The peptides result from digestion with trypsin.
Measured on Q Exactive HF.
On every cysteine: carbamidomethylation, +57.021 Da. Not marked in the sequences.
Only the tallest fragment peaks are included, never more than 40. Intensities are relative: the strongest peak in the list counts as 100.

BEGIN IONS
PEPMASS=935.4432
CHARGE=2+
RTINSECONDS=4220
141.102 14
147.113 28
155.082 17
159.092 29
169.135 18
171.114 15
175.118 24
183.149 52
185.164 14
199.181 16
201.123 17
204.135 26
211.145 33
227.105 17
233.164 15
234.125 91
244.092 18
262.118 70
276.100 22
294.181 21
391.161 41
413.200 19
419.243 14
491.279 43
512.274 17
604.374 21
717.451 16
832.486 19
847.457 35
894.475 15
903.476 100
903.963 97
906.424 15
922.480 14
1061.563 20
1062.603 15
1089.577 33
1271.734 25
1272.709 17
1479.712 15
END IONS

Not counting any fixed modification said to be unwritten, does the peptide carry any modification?
None.

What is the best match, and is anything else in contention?
NFESSSEWADLISSLGK
Probability correct: 0.99
Next best: -

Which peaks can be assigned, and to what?
147.113  y1
159.092  imm W
204.135  y2
234.125  a2
262.118  b2
391.161  b3
491.279  y5
604.374  y6
717.451  y7
832.486  y8
1089.577  y10
1479.712  y14

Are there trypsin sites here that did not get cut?
None were missed.

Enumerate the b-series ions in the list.
b2 and b3.

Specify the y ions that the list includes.
y1, y2, y5, y6, y7, y8, y10 and y14.

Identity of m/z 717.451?
It is y7 at m/z 717.451: the last 7 residues (LISSLGK), charge 1+.